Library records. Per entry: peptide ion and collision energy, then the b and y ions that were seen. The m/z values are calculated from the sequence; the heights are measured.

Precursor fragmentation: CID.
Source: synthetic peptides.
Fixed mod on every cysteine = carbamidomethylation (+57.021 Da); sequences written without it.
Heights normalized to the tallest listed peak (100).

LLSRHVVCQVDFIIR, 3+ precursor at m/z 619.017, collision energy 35
x=175.119 h=1 annotation=y1+; x=201.147 h=1 annotation=y3++; x=227.175 h=7 annotation=b2+; x=235.658 h=1 annotation=b4++; x=288.203 h=6 annotation=y2+; x=304.187 h=3 annotation=b5++; x=314.207 h=2 annotation=b3+; x=332.195 h=1 annotation=y5++
x=353.722 h=21 annotation=b6++; x=401.287 h=8 annotation=y3+; x=403.256 h=26 annotation=b7++; x=445.758 h=2 annotation=y7++; x=470.309 h=9 annotation=b4+; x=547.300 h=64 annotation=b9++; x=548.355 h=55 annotation=y4+; x=575.308 h=17 annotation=y9++
x=596.835 h=38 annotation=b10++; x=607.367 h=36 annotation=b5+; x=624.842 h=1 annotation=y10++; x=654.348 h=18 annotation=b11++; x=663.382 h=77 annotation=y5+; x=693.372 h=5 annotation=y11++; x=706.436 h=31 annotation=b6+; x=727.882 h=12 annotation=b12++
x=762.451 h=45 annotation=y6+; x=771.422 h=6 annotation=y12++; x=784.424 h=11 annotation=b13++; x=805.504 h=39 annotation=b7+; x=814.938 h=100 annotation=y13++; x=840.966 h=11 annotation=b14++; x=871.480 h=13 annotation=y14++; x=890.509 h=29 annotation=y7+
x=965.535 h=4 annotation=b8+; x=1050.540 h=36 annotation=y8+; x=1093.594 h=2 annotation=b9+; x=1149.609 h=7 annotation=y9+; x=1192.662 h=1 annotation=b10+; x=1248.677 h=1 annotation=y10+; x=1307.689 h=1 annotation=b11+; x=1385.736 h=1 annotation=y11+
x=1454.757 h=1 annotation=b12+; x=1567.841 h=1 annotation=b13+

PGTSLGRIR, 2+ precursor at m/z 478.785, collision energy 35
x=155.081 h=25 annotation=b2+; x=175.119 h=87 annotation=y1+; x=251.166 h=3 annotation=y4++; x=256.129 h=32 annotation=b3+; x=288.203 h=30 annotation=y2+; x=307.708 h=10 annotation=y5++; x=335.188 h=8 annotation=b7++; x=343.161 h=11 annotation=b4+
x=351.224 h=26 annotation=y6++; x=391.730 h=17 annotation=b8++; x=401.748 h=57 annotation=y7++; x=430.259 h=48 annotation=y8++; x=444.304 h=10 annotation=y3+; x=501.326 h=56 annotation=y4+; x=513.267 h=4 annotation=b6+; x=614.410 h=27 annotation=y5+
x=669.368 h=77 annotation=b7+; x=701.442 h=26 annotation=y6+; x=782.452 h=100 annotation=b8+; x=802.489 h=10 annotation=y7+; x=859.511 h=17 annotation=y8+

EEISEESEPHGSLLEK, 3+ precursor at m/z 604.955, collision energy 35
x=195.123 h=2 annotation=y3++; x=259.092 h=9 annotation=b2+; x=276.155 h=2 annotation=y2+; x=295.181 h=1 annotation=y5++; x=323.692 h=1 annotation=y6++; x=372.177 h=4 annotation=b3+; x=389.239 h=2 annotation=y3+; x=392.222 h=12 annotation=y7++
x=440.748 h=89 annotation=y8++; x=459.209 h=5 annotation=b4+; x=502.324 h=3 annotation=y4+; x=505.269 h=49 annotation=y9++; x=548.785 h=90 annotation=y10++; x=588.251 h=8 annotation=b5+; x=589.356 h=4 annotation=y5+; x=613.307 h=98 annotation=y11++
x=646.377 h=9 annotation=y6+; x=656.270 h=1 annotation=b12++; x=677.828 h=100 annotation=y12++; x=712.812 h=21 annotation=b13++; x=717.294 h=1 annotation=b6+; x=769.354 h=3 annotation=b14++; x=777.886 h=59 annotation=y14++; x=783.436 h=4 annotation=y7+
x=804.326 h=1 annotation=b7+; x=833.876 h=2 annotation=b15++; x=842.407 h=4 annotation=y15++; x=880.489 h=13 annotation=y8+; x=933.368 h=4 annotation=b8+; x=1009.531 h=1 annotation=y9+; x=1030.421 h=1 annotation=b9+; x=1096.563 h=1 annotation=y10+
x=1167.480 h=1 annotation=b10+; x=1225.606 h=1 annotation=y11+; x=1311.534 h=1 annotation=b12+

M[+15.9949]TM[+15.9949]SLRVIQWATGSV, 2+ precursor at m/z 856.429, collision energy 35
x=249.090 h=1 annotation=b2+; x=262.140 h=1 annotation=y3+; x=363.187 h=14 annotation=y4+; x=396.126 h=1 annotation=b3+; x=426.209 h=1 annotation=b7++; x=434.225 h=17 annotation=y5+; x=482.751 h=1 annotation=b8++; x=483.158 h=1 annotation=b4+
x=546.781 h=2 annotation=b9++; x=596.242 h=7 annotation=b5+; x=615.354 h=1 annotation=y11++; x=620.304 h=37 annotation=y6+; x=639.820 h=12 annotation=b10++; x=658.870 h=1 annotation=y12++; x=675.339 h=53 annotation=b11++; x=725.863 h=83 annotation=b12++
x=732.387 h=5 annotation=y13++; x=748.362 h=35 annotation=y7+; x=752.343 h=9 annotation=b6+; x=754.373 h=30 annotation=b13++; x=797.889 h=100 annotation=b14++; x=861.446 h=1 annotation=y8+; x=960.515 h=3 annotation=y9+; x=964.495 h=67 annotation=b8+
x=1092.554 h=72 annotation=b9+; x=1116.616 h=8 annotation=y10+; x=1229.700 h=1 annotation=y11+; x=1278.633 h=61 annotation=b10+; x=1316.732 h=2 annotation=y12+; x=1349.670 h=61 annotation=b11+; x=1450.718 h=5 annotation=b12+; x=1463.767 h=1 annotation=y13+
x=1507.740 h=1 annotation=b13+; x=1594.772 h=1 annotation=b14+

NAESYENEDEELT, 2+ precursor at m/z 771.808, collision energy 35
x=233.150 h=2 annotation=y2+; x=315.130 h=6 annotation=b3+; x=362.192 h=3 annotation=y3+; x=402.162 h=8 annotation=b4+; x=491.235 h=2 annotation=y4+; x=565.225 h=11 annotation=b5+; x=606.262 h=19 annotation=y5+; x=694.268 h=45 annotation=b6+
x=735.304 h=32 annotation=y6+; x=808.311 h=9 annotation=b7+; x=849.347 h=36 annotation=y7+; x=937.353 h=26 annotation=b8+; x=978.390 h=20 annotation=y8+; x=1052.380 h=6 annotation=b9+; x=1141.453 h=21 annotation=y9+; x=1181.423 h=12 annotation=b10+
x=1228.485 h=10 annotation=y10+; x=1310.465 h=100 annotation=b11+; x=1357.528 h=1 annotation=y11+; x=1423.550 h=5 annotation=b12+; x=1428.565 h=1 annotation=y12+

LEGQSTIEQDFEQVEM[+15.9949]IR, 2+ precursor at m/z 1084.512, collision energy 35
x=428.214 h=5 annotation=b4+; x=435.238 h=16 annotation=y3+; x=515.246 h=3 annotation=b5+; x=564.281 h=52 annotation=y4+; x=591.777 h=1 annotation=y9++; x=616.294 h=7 annotation=b6+; x=663.349 h=30 annotation=y5+; x=729.378 h=11 annotation=b7+
x=776.869 h=1 annotation=y12++; x=791.408 h=40 annotation=y6+; x=827.393 h=2 annotation=y13++; x=858.420 h=10 annotation=b8+; x=870.909 h=2 annotation=y14++; x=920.451 h=34 annotation=y7+; x=934.938 h=3 annotation=y15++; x=963.449 h=37 annotation=y16++
x=986.479 h=11 annotation=b9+; x=1027.970 h=2 annotation=y17++; x=1067.519 h=46 annotation=y8+; x=1101.506 h=13 annotation=b10+; x=1182.546 h=45 annotation=y9+; x=1248.574 h=9 annotation=b11+; x=1310.604 h=47 annotation=y10+; x=1377.617 h=13 annotation=b12+
x=1439.647 h=100 annotation=y11+; x=1505.675 h=11 annotation=b13+; x=1552.731 h=21 annotation=y12+; x=1604.744 h=20 annotation=b14+; x=1653.779 h=15 annotation=y13+; x=1733.786 h=10 annotation=b15+; x=1740.811 h=14 annotation=y14+; x=1880.822 h=4 annotation=b16+
x=1925.891 h=1 annotation=y16+; x=1993.906 h=8 annotation=b17+

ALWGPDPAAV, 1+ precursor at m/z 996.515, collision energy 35
x=357.213 h=16 annotation=y4+; x=371.208 h=2 annotation=b3+; x=428.229 h=7 annotation=b4+; x=472.240 h=1 annotation=y5+; x=525.282 h=1 annotation=b5+; x=569.293 h=22 annotation=y6+; x=626.314 h=62 annotation=y7+; x=640.309 h=21 annotation=b6+
x=737.362 h=3 annotation=b7+; x=808.399 h=57 annotation=b8+; x=812.394 h=96 annotation=y8+; x=879.436 h=100 annotation=b9+; x=925.478 h=1 annotation=y9+

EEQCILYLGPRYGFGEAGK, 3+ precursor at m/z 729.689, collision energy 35
x=231.121 h=1 annotation=y5++; x=259.092 h=1 annotation=b2+; x=275.171 h=1 annotation=y3+; x=333.166 h=1 annotation=y7++; x=387.151 h=1 annotation=b3+; x=404.214 h=1 annotation=y4+; x=414.698 h=1 annotation=y8++; x=461.235 h=1 annotation=y5+
x=541.275 h=16 annotation=y10++; x=547.182 h=1 annotation=b4+; x=569.786 h=39 annotation=y11++; x=608.304 h=1 annotation=y6+; x=626.328 h=18 annotation=y12++; x=660.266 h=2 annotation=b5+; x=665.325 h=1 annotation=y7+; x=707.859 h=39 annotation=y13++
x=761.872 h=1 annotation=b12++; x=764.401 h=100 annotation=y14++; x=773.350 h=2 annotation=b6+; x=790.382 h=1 annotation=b13++; x=820.943 h=30 annotation=y15++; x=828.389 h=1 annotation=y8+; x=863.917 h=1 annotation=b14++; x=892.427 h=1 annotation=b15++
x=900.959 h=35 annotation=y16++; x=936.413 h=1 annotation=b7+; x=956.949 h=3 annotation=b16++; x=992.467 h=1 annotation=b17++; x=1049.497 h=2 annotation=b8+; x=1081.542 h=1 annotation=y10+; x=1106.519 h=1 annotation=b9+; x=1138.564 h=1 annotation=y11+
x=1203.571 h=1 annotation=b10+; x=1251.648 h=1 annotation=y12+

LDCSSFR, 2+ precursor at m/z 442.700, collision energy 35
x=175.119 h=12 annotation=y1+; x=229.118 h=43 annotation=b2+; x=322.187 h=9 annotation=y2+; x=328.645 h=74 annotation=y5++; x=386.158 h=18 annotation=y6++; x=389.149 h=48 annotation=b3+; x=409.219 h=26 annotation=y3+; x=476.181 h=2 annotation=b4+
x=496.251 h=91 annotation=y4+; x=563.213 h=3 annotation=b5+; x=656.282 h=100 annotation=y5+; x=710.281 h=6 annotation=b6+; x=771.309 h=85 annotation=y6+

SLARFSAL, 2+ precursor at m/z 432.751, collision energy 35
x=132.102 h=13 annotation=y1+; x=201.123 h=35 annotation=b2+; x=203.139 h=19 annotation=y2+; x=272.160 h=4 annotation=b3+; x=288.169 h=3 annotation=b5++; x=290.171 h=2 annotation=y3+; x=331.685 h=2 annotation=b6++; x=332.692 h=1 annotation=y6++
x=367.203 h=19 annotation=b7++; x=389.235 h=2 annotation=y7++; x=428.262 h=6 annotation=b4+; x=437.239 h=1 annotation=y4+; x=575.330 h=6 annotation=b5+; x=593.341 h=9 annotation=y5+; x=662.362 h=30 annotation=b6+; x=664.378 h=100 annotation=y6+
x=733.399 h=74 annotation=b7+; x=777.462 h=1 annotation=y7+

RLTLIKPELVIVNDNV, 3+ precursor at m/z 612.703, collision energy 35
x=186.124 h=1 annotation=b3++; x=232.129 h=2 annotation=y2+; x=270.192 h=1 annotation=b2+; x=299.208 h=1 annotation=b5++; x=347.156 h=3 annotation=y3+; x=363.255 h=2 annotation=b6++; x=371.240 h=1 annotation=b3+; x=461.199 h=7 annotation=y4+
x=476.303 h=3 annotation=b8++; x=484.324 h=2 annotation=b4+; x=532.845 h=4 annotation=b9++; x=560.267 h=8 annotation=y5+; x=582.379 h=26 annotation=b10++; x=620.351 h=1 annotation=y11++; x=638.921 h=48 annotation=b11++; x=673.352 h=3 annotation=y6+
x=688.455 h=51 annotation=b12++; x=725.503 h=2 annotation=b6+; x=733.435 h=1 annotation=y13++; x=745.477 h=18 annotation=b13++; x=772.420 h=1 annotation=y7+; x=783.959 h=1 annotation=y14++; x=802.990 h=26 annotation=b14++; x=822.556 h=1 annotation=b7+
x=860.012 h=100 annotation=b15++; x=885.504 h=2 annotation=y8+; x=951.599 h=1 annotation=b8+; x=1014.547 h=1 annotation=y9+; x=1064.683 h=1 annotation=b9+; x=1111.599 h=1 annotation=y10+; x=1375.904 h=1 annotation=b12+